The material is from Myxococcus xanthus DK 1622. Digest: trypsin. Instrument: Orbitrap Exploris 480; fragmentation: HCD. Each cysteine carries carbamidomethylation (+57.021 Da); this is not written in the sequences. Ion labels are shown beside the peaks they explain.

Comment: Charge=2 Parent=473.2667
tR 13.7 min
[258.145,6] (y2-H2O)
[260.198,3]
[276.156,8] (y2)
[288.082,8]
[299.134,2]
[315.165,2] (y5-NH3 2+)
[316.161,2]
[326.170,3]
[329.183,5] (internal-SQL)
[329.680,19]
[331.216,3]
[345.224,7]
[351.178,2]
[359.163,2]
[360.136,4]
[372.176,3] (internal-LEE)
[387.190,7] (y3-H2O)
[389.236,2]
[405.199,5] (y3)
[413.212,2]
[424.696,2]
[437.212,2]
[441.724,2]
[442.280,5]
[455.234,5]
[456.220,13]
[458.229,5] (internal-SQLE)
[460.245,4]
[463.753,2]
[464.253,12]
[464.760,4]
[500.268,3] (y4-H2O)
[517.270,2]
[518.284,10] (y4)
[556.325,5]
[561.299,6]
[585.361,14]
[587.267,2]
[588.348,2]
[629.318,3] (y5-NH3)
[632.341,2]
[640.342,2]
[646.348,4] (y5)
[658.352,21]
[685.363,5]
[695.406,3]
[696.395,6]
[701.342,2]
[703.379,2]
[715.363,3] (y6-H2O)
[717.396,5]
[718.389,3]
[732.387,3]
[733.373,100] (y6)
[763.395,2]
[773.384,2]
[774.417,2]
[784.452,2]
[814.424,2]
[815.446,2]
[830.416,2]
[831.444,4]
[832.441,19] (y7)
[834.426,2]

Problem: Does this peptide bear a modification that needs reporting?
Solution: No, none.

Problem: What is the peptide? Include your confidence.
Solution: LVSQLEEK, probability 99%

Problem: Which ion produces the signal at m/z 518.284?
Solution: At m/z 518.284 the ion is y4, which denotes the last 4 residues (LEEK), charge 1+.

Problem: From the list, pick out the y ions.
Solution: y2, y3, y4, y5, y6 and y7.